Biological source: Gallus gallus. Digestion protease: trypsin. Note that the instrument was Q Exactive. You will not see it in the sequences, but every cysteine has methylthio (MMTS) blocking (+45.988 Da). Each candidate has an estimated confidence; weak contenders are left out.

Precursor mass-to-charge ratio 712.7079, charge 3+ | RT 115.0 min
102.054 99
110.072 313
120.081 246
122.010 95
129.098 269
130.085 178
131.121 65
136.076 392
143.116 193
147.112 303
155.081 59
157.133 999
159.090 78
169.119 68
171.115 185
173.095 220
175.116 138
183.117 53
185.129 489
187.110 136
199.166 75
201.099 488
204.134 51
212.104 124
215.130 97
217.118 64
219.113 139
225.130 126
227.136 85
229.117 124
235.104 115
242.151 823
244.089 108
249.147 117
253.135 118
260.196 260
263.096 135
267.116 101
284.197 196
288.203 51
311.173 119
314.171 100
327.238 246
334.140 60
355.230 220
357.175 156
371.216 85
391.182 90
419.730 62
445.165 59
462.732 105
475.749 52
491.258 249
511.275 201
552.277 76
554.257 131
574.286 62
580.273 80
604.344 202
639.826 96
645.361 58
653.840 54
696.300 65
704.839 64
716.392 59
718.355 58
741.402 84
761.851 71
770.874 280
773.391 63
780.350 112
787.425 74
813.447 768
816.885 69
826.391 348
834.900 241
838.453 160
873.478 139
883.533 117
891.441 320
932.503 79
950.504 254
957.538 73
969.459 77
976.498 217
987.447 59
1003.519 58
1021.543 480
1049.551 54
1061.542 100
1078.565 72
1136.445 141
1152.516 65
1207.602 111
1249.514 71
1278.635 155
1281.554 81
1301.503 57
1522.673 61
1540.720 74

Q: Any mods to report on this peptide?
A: No, there is none to report.

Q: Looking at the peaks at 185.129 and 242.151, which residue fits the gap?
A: Difference 57.022, in line with glycine (G) (residue mass 57.021).

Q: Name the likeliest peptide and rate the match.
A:
1. AIGLLQDFAEQHPANAAEIK: 99%

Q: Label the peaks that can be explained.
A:
102.054 imm. E
110.072 imm. H
120.081 imm. F
130.085 y1-NH3
147.112 y1
157.133 a2
185.129 b2
219.113 int. FA
242.151 b3
260.196 y2
284.197 int. IGL
314.171 y6-H2O++
327.238 a4
334.140 int. DFA
355.230 b4
357.175 int. LQD
475.749 y9++
554.257 int. PANAAE
639.826 y12++
645.361 y6
704.839 y13-NH3++
716.392 y7
770.874 y14++
813.447 y8
826.391 y15-NH3++
834.900 y15++
891.441 y16++
932.503 y9-H2O
950.504 y9
976.498 y18++
1061.542 y10-NH3
1078.565 y10
1207.602 y11
1278.635 y12
1540.720 y14

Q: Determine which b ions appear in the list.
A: b2, b3 and b4.

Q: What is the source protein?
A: Signal recognition particle subunit SRP72 (SRP72, A0A8V0XLE4), residues 358 to 377 (other genes whose proteins hold it: 1).

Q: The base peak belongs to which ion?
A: The signal at m/z 157.133 is annotated a2: the first 2 residues (AI), charge 1+, minus CO.

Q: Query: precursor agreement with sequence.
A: A theoretical m/z of 712.7076 puts the error at +0.4 ppm.